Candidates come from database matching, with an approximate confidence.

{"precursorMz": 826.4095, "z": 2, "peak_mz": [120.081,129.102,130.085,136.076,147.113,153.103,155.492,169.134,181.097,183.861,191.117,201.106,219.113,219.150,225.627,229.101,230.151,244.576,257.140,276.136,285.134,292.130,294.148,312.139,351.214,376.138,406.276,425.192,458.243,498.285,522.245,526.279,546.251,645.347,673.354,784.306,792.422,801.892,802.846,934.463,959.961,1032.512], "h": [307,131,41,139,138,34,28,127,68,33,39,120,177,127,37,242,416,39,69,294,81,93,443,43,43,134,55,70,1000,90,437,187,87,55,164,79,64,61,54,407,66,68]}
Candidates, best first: {"FAGLHFFNPVPMM[Oxidation]K": 0.60, "FAGLHFFNPVPM[Oxidation]MK": 0.35}
Same sequence; the site is what is uncertain.
Protein match: Hydroxyacyl-coenzyme A dehydrogenase, mitochondrial (Hadh, Q61425)
Residues: 166-179
Observed mass: 1650.804 Da
Fragment annotation for the leading candidate:
458.243  y4-CH4SO
294.148  y2
522.245  y4
230.151  y2-CH4SO
934.463  b8
120.081  imm F
276.136  b3
229.101  PM internal
526.279  b5
219.113  b2
673.354  b6
147.113  y1
376.138  PMM[Oxidation] internal
129.102  y1-H2O
201.106  b2-H2O
498.285  a5
546.251  HFFN internal
285.134  HF internal
425.192  y3
257.140  HF-CO internal
130.085  y1-NH3
191.117  a2

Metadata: The biological material was derived from Mus musculus. Sample details: material: heart mitochondria; extract: digitonin, BN-PAGE gel slices. Proteins were cut into peptides with trypsin. Measurements were performed with Q Exactive as the instrument. Fragment peaks have been charge-reduced to 1+ wherever their charge could be determined.